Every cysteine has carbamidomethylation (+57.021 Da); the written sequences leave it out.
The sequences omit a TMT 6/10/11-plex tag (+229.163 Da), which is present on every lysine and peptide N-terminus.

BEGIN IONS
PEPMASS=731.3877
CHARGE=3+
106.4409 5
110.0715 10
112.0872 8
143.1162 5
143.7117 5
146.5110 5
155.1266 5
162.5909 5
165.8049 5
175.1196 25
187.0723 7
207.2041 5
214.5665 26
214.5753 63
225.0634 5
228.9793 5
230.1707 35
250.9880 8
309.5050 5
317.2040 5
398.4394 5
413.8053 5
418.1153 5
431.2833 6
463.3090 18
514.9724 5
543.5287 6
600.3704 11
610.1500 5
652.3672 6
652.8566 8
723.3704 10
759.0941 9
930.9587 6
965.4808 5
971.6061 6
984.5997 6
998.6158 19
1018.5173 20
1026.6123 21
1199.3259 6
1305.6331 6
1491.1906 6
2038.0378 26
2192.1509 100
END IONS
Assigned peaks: 110.0715 [H immonium] | 230.1707 [tag ion] | 317.2040 [b1] | 463.3090 [y2] | 600.3704 [y3] | 652.3672 [b7++] | 723.3704 [b8-H2O++] | 998.6158 [a5] | 1026.6123 [b5] | 2192.1509 [precursor]
Sequence: SSKQHYNCEHSK
Match confidence: 90%
Modifications: only the fixed ones
Molecular formula: C85[13C]12H153N24[15N]3O28S
Calculated mass: 2191.1413 Da
Error: -0.0 ppm
Share of listed intensity explained: 42%
Bond coverage: 5 of 11
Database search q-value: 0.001
Neutral mass: 2191.141 Da
Order not shown by the fragments: S2-H5, Y6-N7, C8-E9, S11-K12

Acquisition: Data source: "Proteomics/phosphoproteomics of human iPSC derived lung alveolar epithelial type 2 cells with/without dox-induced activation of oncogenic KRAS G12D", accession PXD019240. The sample analysed here came from Homo sapiens. Conditions of this sample: strain: iPSC line with NKX2-1 GFP and SFTPC tdTomato reporters; material: iPSC-derived alveolar epithelial type 2 cells; genotype: doxycycline-inducible KRAS G12D in AAVS1; extract: whole proteome; tmt mix: doxycycline vs vehicle. Enzymatic digestion was performed using trypsin. The measurements were made on Q Exactive HF-X. The peak lists were processed by MaxQuant, which moves fragments of known charge to their 1+ m/z.